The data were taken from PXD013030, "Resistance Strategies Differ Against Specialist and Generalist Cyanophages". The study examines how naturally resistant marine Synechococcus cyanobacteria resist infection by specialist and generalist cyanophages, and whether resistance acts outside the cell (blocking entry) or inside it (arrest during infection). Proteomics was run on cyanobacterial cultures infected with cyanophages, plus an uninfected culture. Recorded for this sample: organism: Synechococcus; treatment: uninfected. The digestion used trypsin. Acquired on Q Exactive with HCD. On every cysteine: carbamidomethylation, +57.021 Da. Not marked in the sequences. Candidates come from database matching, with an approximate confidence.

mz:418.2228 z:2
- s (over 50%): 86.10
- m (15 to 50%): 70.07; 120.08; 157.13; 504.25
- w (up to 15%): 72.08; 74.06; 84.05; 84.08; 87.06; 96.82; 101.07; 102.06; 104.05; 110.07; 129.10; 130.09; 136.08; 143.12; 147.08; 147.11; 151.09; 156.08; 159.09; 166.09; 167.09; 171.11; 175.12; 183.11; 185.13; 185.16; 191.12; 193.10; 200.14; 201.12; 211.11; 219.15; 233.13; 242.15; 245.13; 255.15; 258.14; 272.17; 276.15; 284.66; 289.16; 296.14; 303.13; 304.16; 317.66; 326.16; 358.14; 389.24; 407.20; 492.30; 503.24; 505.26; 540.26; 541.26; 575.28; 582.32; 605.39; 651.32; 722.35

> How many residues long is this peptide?
7 residues.

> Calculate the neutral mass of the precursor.
In daltons, 834.431, from (m/z − 1.00728) × 2.

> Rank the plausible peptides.
#1 LAFPMEK | 99%

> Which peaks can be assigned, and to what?
y1 (147.11); y2 (276.15); y3 (407.20); y4 (504.25); y5 (651.32); y5^2+ (326.16); y6 (722.35); b2 (185.13); y1-H2O (129.10); y1-NH3 (130.09); y2-H2O (258.14); a2 (157.13); int(FP) (245.13); int(PME) (358.14); Imm-P (70.07); Imm-E-H2O (84.05); Imm-K-NH3 (84.08); Imm-L/I (86.10); Imm-E (102.06); Imm-M (104.05); Imm-F (120.08)

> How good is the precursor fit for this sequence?
Theory gives m/z 418.2228; the error is then +0.1 ppm.

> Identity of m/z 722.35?
m/z 722.35: y6, the last 6 residues (AFPMEK), charge 1+.